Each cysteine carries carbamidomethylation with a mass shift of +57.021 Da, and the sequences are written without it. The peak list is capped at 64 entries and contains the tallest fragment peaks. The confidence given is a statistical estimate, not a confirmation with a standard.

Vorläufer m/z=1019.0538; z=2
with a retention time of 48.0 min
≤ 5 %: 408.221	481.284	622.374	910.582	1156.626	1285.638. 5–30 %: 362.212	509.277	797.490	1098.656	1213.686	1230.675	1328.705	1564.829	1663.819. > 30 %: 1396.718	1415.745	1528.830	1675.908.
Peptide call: TLFFLSDDSTLRPVAIEL
Confidence: 99%
Elemental formula: C94H149N21O29
Monoisotopic mass: 2036.0830 Da
Error: +4.9 ppm
Bonds covered: 9 of 17
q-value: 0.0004
Neutral mass: 2036.093 Da
Cleavage: one end was not made by the enzyme
Fragment assignments:
b(3) 362.21
a(4) 481.28
b(4) 509.28
b(5) 622.37
y(7) 797.49
y(8) 910.58
y(10) 1098.66
y(11) 1213.69
y(12) 1328.71
b(12) 1396.72
y(13) 1415.75
y(14) 1528.83
y(15) 1675.91

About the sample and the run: The sample comes from Arabidopsis thaliana. The sample: strain: Col-0; time: 2.5 weeks growth; medium: soil, 16 hour photoperiod. The digestion used trypsin. Data acquired on Q Exactive.